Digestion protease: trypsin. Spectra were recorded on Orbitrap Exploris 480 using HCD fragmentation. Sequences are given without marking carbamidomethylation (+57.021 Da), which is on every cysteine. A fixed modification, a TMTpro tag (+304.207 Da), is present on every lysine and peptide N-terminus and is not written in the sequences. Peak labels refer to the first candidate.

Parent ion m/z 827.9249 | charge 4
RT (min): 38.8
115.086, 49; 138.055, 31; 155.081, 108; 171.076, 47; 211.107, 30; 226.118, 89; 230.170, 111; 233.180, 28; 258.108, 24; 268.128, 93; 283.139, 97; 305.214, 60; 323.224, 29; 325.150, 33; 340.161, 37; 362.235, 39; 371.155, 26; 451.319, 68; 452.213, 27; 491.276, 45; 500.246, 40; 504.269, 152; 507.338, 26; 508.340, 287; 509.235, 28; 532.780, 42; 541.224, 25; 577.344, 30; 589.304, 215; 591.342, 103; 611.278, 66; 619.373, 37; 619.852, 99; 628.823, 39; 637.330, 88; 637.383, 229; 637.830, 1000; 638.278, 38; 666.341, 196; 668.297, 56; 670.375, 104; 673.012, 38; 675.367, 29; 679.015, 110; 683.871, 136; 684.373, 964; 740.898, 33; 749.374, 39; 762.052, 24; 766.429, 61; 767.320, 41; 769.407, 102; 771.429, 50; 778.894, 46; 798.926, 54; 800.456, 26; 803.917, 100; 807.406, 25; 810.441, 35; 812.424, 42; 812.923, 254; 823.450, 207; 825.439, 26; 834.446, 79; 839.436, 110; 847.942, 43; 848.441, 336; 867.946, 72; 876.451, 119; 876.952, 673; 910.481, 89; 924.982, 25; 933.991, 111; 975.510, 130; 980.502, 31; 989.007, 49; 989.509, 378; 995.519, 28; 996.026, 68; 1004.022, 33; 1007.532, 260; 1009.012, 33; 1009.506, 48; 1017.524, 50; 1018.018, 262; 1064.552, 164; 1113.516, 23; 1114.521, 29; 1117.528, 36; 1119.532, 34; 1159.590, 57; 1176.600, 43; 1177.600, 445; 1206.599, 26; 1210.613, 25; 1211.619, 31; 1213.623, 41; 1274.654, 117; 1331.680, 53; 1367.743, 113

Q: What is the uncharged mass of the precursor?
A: Take the m/z, subtract 1.00728, multiply what remains by 4, and you get 3307.670 Da.

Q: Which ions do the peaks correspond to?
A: 451.319 [y1 +K], 508.340 [y2 +G], 637.383 [y3 +E], 766.429 [y4 +E], 823.450 [y5 +G], 910.481 [y6 +S], 1007.532 [y7 +P], 504.269 [y7++], 1064.552 [y8 +G], 532.780 [y8++], 1177.600 [y9 +P[+15.9949]], 589.304 [y9++], 1274.654 [y10 +P], 637.830 [y10++], 1331.680 [y11 +G], 666.341 [y11++], 778.894 [y13++ +PQ], 807.406 [y14++ +G], 362.235 [b1 +G], 491.276 [b2 +E], 749.374 [b5 +SGN], 591.342 [b6++ +K], 619.852 [b7++ +G], 1367.743 [b8 +E], 684.373 [b8++], 740.898 [b9++ +P[+15.9949]], 769.407 [b10++ +G], 812.923 [b11++ +S], 848.441 [b12++ +A], 876.952 [b13++ +G], 989.509 [b15++ +PQ], 1018.018 [b16++ +G], 619.373 [y3-H2O], 1159.590 [y9-H2O], 628.823 [y10-H2O++], 675.367 [b8-H2O++], 803.917 [b11-H2O++], 839.436 [b12-H2O++], 867.946 [b13-H2O++], 980.502 [b15-H2O++], 1009.012 [b16-H2O++], 1009.506 [b16-NH3++], 155.081 [internal-GP], 171.076 [internal-P[+15.9949]G], 211.107 [internal-PP[+15.9949]], 226.118 [internal-PQ], 258.108 [internal-P[+15.9949]GS], 268.128 [internal-GPP[+15.9949]], 283.139 [internal-GPQ], 325.150 [internal-GPP[+15.9949]G], 340.161 [internal-GPQG], 371.155 [internal-PSGE], 452.213 [internal-PP[+15.9949]GPS], 509.235 [internal-PP[+15.9949]GPSG], 541.224 [internal-P[+15.9949]GPSGE], 305.214 [intact tag]

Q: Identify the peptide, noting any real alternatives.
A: GESGNKGEP[+15.9949]GSAGPQGPP[+15.9949]GPSGEEGK
Reliability: 0.90

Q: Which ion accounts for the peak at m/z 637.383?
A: Ion y3 is the peak at m/z 637.383: the last 3 residues (EGK), charge 1+.

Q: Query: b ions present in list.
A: b1, b2, b5, b6, b7, b8, b9, b10, b11, b12, b13, b15 and b16.

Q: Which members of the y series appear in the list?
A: y1, y2, y3, y4, y5, y6, y7, y8, y9, y10, y11, y13 and y14.